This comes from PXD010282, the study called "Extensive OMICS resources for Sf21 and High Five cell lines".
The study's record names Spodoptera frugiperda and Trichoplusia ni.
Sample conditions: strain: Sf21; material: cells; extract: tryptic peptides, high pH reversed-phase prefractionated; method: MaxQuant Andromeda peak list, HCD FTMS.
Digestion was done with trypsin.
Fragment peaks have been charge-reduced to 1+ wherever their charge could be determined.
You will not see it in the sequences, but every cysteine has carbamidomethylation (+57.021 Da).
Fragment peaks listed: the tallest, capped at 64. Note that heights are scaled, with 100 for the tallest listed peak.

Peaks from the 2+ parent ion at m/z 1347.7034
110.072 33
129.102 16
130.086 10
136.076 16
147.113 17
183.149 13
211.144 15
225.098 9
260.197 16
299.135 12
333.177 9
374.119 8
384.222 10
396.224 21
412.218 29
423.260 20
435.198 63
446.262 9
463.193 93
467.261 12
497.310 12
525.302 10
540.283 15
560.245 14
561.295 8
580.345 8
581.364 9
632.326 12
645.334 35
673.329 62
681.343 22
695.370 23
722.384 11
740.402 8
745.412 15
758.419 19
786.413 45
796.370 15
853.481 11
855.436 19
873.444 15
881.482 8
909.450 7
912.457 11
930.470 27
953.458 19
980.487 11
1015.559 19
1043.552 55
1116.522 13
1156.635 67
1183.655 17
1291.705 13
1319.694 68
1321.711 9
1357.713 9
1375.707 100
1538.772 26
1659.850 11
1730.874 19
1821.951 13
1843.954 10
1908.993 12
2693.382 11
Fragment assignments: 147.113 [y1], 260.197 [y2], 423.260 [y3], 681.343 [y5], 796.370 [y6], 909.450 [y7], 980.487 [y8], 1375.707 [y12], 1538.772 [y13], 1821.951 [y16], 1908.993 [y17], 463.193 [b4], 560.245 [b5], 673.329 [b6], 786.413 [b7], 873.444 [b8], 930.470 [b9], 1043.552 [b10], 1156.635 [b11], 1319.694 [b12], 129.102 [y1-H2O], 130.086 [y1-NH3], 855.436 [b8-H2O], 912.457 [b9-H2O], 435.198 [a4], 645.334 [a6], 758.419 [a7], 1015.559 [a10], 1291.705 [a12], 183.149 [internal PL-CO], 211.144 [internal PL], 374.119 [internal DEE], 396.224 [internal PGLQ], 467.261 [internal PGLQA], 580.345 [internal PGLQAL], 581.364 [internal PLLSGL], 110.072 [Imm-H], 136.076 [Imm-Y]
Leading candidate: (pyro)-QVDHPLLSGLLYPGLQALDEEYLK [high, 99%]
Elemental formula: C125H192N28O38; Calculated mass: 2693.3952 Da; Backbone bonds with an ion: 16 of 23; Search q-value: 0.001; Stretches of unproven order: Q1-H4, P13-Q16